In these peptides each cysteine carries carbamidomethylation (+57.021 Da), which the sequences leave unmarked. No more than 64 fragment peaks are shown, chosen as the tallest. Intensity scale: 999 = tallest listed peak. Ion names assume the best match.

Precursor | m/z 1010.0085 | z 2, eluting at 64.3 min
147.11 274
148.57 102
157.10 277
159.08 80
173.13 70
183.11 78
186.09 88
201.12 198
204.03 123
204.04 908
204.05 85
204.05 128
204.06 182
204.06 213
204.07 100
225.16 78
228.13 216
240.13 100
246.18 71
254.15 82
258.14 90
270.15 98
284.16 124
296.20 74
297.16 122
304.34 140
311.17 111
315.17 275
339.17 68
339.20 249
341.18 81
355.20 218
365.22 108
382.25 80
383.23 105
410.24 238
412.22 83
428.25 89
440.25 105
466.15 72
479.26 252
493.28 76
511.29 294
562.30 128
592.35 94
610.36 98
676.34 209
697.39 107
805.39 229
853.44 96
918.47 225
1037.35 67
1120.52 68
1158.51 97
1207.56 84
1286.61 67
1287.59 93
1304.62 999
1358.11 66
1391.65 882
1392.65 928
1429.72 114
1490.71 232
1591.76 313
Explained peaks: 147.11 (y1), 246.18 (y2), 562.30 (y5), 676.34 (y6), 805.39 (y7), 918.47 (y8), 1120.52 (y10), 1207.56 (y11), 1304.62 (y12), 1391.65 (y13), 1490.71 (y14), 1591.76 (y15), 157.10 (b2), 228.13 (b3), 315.17 (b4), 428.25 (b5), 1286.61 (y12-H2O), 1287.59 (y12-NH3), 297.16 (b4-H2O), 410.24 (b5-H2O), 511.29 (b6-H2O), 610.36 (b7-H2O), 697.39 (b8-H2O), 159.08 (int. AS), 173.13 (int. SL-CO), 183.11 (int. SL-H2O), 186.09 (int. GQ), 201.12 (int. SL), 240.13 (int. VAS-H2O), 258.14 (int. VAS), 284.16 (int. VSP), 1392.65 (y13 isotope)
Suggested sequence: GVASLTVSPSSDIENGQMVK (0.99)
Modifications: none | Theoretical neutral mass: 2017.9990 Da | Error: +1.7 ppm | Share of listed intensity explained: 62% | Bond coverage: 15 of 19 | Cleavage: one end was not made by the enzyme | Order not fixed by the main ion series: G1-V2, S11-D12, G16-M18

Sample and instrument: Enzyme used for proteolysis: trypsin. What were the spectra measured on? Q Exactive.